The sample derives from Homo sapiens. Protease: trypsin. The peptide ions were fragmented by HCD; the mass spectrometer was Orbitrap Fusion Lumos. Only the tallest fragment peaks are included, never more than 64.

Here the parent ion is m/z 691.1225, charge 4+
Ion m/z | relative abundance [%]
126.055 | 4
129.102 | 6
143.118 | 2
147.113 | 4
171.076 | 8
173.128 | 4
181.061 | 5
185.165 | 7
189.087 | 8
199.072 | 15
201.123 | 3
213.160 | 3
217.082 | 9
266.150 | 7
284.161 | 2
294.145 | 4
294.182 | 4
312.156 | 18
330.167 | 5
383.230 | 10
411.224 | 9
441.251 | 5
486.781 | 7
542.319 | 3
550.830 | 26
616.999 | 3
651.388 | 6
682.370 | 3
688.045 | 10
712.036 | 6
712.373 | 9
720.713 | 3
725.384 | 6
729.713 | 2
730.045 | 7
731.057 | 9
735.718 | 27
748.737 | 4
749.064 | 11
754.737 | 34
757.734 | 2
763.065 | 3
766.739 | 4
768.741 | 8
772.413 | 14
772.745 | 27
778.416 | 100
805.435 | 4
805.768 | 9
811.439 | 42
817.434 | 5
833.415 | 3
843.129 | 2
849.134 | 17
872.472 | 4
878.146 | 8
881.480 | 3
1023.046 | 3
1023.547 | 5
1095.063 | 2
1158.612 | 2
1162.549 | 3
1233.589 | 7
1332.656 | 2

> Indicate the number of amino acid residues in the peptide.
Length: 24 residues.

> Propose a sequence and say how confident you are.
1. ESLVAAESGRKPYTGDRRHPIFFK (high)

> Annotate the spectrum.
[(129.102, "y(1)-H2O"), (147.113, "y(1)"), (173.128, "internal SL-CO"), (185.165, "internal LV-CO"), (189.087, "a(2)"), (199.072, "b(2)-H2O"), (201.123, "internal SL"), (213.160, "internal LV"), (217.082, "b(2)"), (294.182, "y(2)"), (312.156, "b(3)-H2O"), (330.167, "b(3)"), (411.224, "b(4)-H2O"), (441.251, "y(3)"), (542.319, "y(8)-NH3(2+)"), (550.830, "y(8)(2+)"), (651.388, "y(5)"), (688.045, "y(17)(3+)"), (731.057, "y(18)(3+)"), (754.737, "y(19)(3+)"), (778.416, "y(20)(3+)"), (811.439, "y(21)(3+)"), (817.434, "y(13)(2+)"), (849.134, "y(22)(3+)"), (872.472, "y(14)-H2O(2+)"), (878.146, "y(23)(3+)"), (881.480, "y(14)(2+)"), (1023.046, "y(17)-NH3(2+)"), (1023.547, "y(17)-NH3(2+) 13C"), (1158.612, "y(20)-NH3(2+)")]

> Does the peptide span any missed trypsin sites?
Yes, 3: after R10, R17 and R18.

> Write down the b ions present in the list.
b2 and b3.

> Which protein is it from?
GATOR2 complex protein WDR24 (WDR24, Q96S15), residues 357 to 380.

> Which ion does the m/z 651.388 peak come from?
The ion y(5) accounts for m/z 651.388: the last 5 residues (PIFFK), charge 1+.